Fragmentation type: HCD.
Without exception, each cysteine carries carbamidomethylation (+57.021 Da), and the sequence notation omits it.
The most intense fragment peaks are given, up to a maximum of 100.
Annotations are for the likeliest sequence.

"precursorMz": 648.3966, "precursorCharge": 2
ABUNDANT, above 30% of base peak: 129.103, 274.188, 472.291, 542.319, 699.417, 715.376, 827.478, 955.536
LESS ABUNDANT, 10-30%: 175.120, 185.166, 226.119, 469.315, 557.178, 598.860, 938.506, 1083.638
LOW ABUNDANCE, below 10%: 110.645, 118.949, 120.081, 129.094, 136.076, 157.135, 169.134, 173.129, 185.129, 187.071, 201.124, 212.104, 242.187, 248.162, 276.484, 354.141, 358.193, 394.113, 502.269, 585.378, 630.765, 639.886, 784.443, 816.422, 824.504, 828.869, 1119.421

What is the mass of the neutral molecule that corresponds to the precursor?
1294.779 Da, obtained as 2 × (m/z − 1.00728).

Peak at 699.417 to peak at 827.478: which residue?
They sit 128.061 apart, and that matches glutamine (Q) (residue mass 128.059).

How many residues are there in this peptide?
It has 11 residues.

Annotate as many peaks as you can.
175.120 y1 +R
472.291 y4 +PVT
585.378 y5 +L
699.417 y6 +N
827.478 y7 +Q
955.536 y8 +Q
1083.638 y9 +K
542.319 y9(2+)
598.860 y10(2+) +L
469.315 b4
824.504 b7 +QNL
938.506 y8-NH3
185.166 a2
639.886 precursor-NH3(2+)
173.129 internal VT-CO
201.124 internal VT
242.187 internal LK

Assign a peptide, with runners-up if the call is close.
VLKQQNLPVTR
Probability: 0.99